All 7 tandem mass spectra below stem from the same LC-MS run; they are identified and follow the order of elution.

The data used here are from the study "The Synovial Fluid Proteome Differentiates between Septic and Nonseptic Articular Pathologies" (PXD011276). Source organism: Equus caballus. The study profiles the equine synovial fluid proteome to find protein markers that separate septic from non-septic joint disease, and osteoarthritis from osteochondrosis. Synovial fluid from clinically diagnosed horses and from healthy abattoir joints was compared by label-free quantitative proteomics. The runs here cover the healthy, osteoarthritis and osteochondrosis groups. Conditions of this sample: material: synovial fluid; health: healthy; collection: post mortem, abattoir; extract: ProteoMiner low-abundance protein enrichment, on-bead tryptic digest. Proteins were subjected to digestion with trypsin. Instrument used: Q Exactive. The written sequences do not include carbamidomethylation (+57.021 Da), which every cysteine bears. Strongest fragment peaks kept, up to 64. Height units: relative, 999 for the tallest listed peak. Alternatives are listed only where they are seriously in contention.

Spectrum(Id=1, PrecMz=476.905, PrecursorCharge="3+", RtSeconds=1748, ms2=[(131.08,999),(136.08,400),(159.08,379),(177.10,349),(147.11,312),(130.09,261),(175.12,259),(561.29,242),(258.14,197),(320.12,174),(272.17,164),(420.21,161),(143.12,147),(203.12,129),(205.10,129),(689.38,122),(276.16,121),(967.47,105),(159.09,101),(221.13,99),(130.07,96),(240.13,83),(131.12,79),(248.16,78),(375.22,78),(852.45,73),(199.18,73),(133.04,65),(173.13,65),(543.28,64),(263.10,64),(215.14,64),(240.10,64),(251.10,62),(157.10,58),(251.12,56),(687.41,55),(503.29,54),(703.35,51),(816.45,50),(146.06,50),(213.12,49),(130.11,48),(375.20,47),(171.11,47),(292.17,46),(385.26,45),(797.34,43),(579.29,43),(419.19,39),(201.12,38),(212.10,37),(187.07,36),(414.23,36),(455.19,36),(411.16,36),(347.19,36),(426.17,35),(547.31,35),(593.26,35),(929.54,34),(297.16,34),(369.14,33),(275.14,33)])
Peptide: SAVGFDYKGEVEK
Probability correct: 99%
Annotation:
mz,ion
147.11,y1
276.16,y2
375.22,y3
561.29,y5
689.38,y6
852.45,y7
967.47,y8
159.08,b2
258.14,b3
130.09,y1-NH3
543.28,y5-H2O
240.13,b3-H2O
297.16,b4-H2O
131.08,a2
143.12,internal AV-CO
157.10,internal VG
171.11,internal AV
177.10,internal GF-CO
187.07,internal GE
205.10,internal GF
263.10,internal FD
292.17,internal YK
320.12,internal GFD
414.23,internal KGEV
419.19,internal VGFD
136.08,Y immonium

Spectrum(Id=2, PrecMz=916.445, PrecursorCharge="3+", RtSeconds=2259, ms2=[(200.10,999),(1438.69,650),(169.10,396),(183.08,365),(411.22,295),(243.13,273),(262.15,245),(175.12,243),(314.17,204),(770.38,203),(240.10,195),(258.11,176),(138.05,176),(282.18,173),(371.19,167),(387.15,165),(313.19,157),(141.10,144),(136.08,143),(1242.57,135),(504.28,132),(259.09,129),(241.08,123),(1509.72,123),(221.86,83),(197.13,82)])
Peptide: AQLEQEEPALEAPVESQQHEIESR
Probability correct: 90%
Annotation:
mz,ion
175.12,y1
262.15,y2
504.28,y4
770.38,y6
1242.57,y10
1438.69,y12
1509.72,y13
200.10,b2
313.19,b3
183.08,b2-NH3
141.10,internal PA-CO
169.10,internal PA
197.13,internal PV
240.10,internal EQ-H2O
241.08,internal EE-H2O
243.13,internal LE
258.11,internal EQ
259.09,internal EE
282.18,internal PAL
314.17,internal ALE
371.19,internal QLE
387.15,internal EQE
411.22,internal EPAL

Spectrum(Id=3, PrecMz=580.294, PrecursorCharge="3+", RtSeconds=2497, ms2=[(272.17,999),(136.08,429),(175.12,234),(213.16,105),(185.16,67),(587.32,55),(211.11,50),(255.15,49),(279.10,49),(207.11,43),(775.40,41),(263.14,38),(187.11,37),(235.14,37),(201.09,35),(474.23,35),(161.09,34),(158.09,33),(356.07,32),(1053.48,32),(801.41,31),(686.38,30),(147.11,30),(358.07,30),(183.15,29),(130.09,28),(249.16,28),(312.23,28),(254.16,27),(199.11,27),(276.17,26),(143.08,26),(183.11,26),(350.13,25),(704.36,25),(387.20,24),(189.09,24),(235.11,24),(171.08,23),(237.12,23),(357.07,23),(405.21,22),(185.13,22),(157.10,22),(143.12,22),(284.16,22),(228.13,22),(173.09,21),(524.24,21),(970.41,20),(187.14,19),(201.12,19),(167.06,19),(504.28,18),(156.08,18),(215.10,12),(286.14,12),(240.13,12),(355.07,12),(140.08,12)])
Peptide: FKEVAEAYDVLSDPR
Probability correct: 99%
Annotation:
mz,ion
175.12,y1
272.17,y2
387.20,y3
474.23,y4
587.32,y5
686.38,y6
801.41,y7
276.17,b2
405.21,b3
504.28,b4
704.36,b6
775.40,b7
1053.48,b9
158.09,y1-NH3
254.16,y2-H2O
255.15,y2-NH3
173.09,internal AE-CO
183.11,internal LS-H2O
185.16,internal VL-CO
187.11,internal DV-CO
201.09,internal AE
201.12,internal LS
207.11,internal AY-CO
213.16,internal VL
215.10,internal DV
235.11,internal AY
279.10,internal YD
350.13,internal AYD
136.08,Y immonium

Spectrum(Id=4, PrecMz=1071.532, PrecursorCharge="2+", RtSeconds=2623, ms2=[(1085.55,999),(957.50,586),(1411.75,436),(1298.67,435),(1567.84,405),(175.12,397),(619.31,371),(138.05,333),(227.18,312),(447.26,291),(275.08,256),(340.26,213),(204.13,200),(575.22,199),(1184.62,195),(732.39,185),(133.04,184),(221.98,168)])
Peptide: SNCNVGVINVGAPAAGMNAAVR
Probability correct: 90%
Annotation:
mz,ion
175.12,y1
957.50,y10
1085.55,y12
1184.62,y13
1298.67,y14
1411.75,y15
1567.84,y17
575.22,b5
275.08,internal NC
133.04,C(cam) immonium

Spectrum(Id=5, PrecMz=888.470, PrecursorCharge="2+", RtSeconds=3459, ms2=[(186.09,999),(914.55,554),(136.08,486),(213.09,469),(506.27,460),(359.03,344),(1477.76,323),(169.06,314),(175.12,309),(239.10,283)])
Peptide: GQLPDYTSPVVLPFSR
Probability correct: 90%
Annotation:
mz,ion
175.12,y1
506.27,y4
914.55,y8
1477.76,y13
186.09,b2
169.06,b2-NH3
213.09,internal PD
136.08,Y immonium

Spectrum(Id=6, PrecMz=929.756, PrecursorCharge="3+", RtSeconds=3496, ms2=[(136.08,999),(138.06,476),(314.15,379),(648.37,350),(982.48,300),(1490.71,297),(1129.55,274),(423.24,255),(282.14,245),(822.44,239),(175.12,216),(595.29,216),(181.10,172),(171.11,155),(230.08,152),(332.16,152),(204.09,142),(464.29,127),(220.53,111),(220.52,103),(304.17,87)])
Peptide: NDSESSGVLYSSAPTYFCGQTLTFR
Probability correct: 90%
Annotation:
mz,ion
175.12,y1
423.24,y3
822.44,y7
982.48,y8
1129.55,y9
1490.71,y12
230.08,b2
136.08,Y immonium

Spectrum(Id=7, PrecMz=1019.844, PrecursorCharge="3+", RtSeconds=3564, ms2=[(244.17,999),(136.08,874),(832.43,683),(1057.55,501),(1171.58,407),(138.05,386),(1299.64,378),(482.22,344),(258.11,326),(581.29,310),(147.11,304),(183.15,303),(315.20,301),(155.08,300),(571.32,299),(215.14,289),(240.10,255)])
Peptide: ELEQVCNPIITGLYQGAGGPGAGGFGAQAPK
Probability correct: 90%
Annotation:
mz,ion
147.11,y1
244.17,y2
315.20,y3
571.32,y6
832.43,y9
1057.55,y12
1171.58,y14
1299.64,y16
482.22,b4-H2O
581.29,b5-H2O
215.14,a2
155.08,internal GP
240.10,internal EQ-H2O
258.11,internal EQ
136.08,Y immonium